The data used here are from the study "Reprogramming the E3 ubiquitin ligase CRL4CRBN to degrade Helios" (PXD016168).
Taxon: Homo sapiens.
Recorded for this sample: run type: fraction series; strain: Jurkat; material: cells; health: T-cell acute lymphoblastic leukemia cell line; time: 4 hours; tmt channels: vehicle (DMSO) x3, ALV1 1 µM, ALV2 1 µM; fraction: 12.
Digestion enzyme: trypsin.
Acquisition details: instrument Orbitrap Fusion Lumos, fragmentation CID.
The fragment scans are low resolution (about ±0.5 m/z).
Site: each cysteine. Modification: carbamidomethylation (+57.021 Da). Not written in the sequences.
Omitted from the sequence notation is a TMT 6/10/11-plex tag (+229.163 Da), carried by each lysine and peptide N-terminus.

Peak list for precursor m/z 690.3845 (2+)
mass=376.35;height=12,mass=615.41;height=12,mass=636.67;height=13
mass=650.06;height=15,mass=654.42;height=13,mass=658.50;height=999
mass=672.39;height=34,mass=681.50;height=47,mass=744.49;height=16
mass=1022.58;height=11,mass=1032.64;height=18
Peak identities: 376.35 y1, 615.41 b3, 744.49 b4, 681.50 prec-H2O^2
Proposed sequence: QQEELM[Oxidation]K (prob. 90%)
Modifications: oxidation on M6
Calculated monoisotopic mass: 1378.7532 Da
Precursor error: +0.9 ppm
Cleavages seen: 3 of 6
Protein match: Splicing factor Cactin (CACTIN, Q8WUQ7)
Observed mass: 1378.754 Da
Residues whose order the peaks leave open: Q1-E3, L5-M6